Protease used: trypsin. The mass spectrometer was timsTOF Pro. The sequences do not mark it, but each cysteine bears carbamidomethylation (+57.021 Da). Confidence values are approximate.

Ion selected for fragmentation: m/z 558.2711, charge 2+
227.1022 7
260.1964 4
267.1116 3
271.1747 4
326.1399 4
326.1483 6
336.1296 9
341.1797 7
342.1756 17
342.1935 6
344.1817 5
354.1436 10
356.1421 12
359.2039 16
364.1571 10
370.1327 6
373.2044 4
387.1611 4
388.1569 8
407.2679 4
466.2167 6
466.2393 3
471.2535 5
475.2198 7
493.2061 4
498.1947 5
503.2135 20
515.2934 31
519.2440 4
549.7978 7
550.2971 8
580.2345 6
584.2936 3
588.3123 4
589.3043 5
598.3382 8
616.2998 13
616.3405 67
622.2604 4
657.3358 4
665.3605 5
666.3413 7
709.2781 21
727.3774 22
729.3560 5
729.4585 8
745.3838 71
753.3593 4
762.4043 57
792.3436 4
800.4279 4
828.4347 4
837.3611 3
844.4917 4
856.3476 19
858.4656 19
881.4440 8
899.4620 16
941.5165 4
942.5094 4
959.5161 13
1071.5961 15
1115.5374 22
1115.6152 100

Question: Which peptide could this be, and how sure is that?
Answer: SEHPEEFLK
Confidence: 99%

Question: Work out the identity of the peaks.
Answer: y6-NH3+ (745.38); y6+ (762.40); p+ (1115.54); b6+ (709.28); int(PEEF) (503.21); b7+ (856.35); y7+ (899.46); int(PEEFL) (616.30); b3+ (354.14); b3-H2O+ (336.13); y7-H2O+ (881.44); b5+ (580.23); a3+ (326.15); y5+ (665.36); y3+ (407.27); int(EEFL) (519.24); y2+ (260.20); int(EHPE) (493.21)

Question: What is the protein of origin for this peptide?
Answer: Enoyl-[acyl-carrier-protein] reductase, mitochondrial (etr1, Q10488), residues 311 to 319.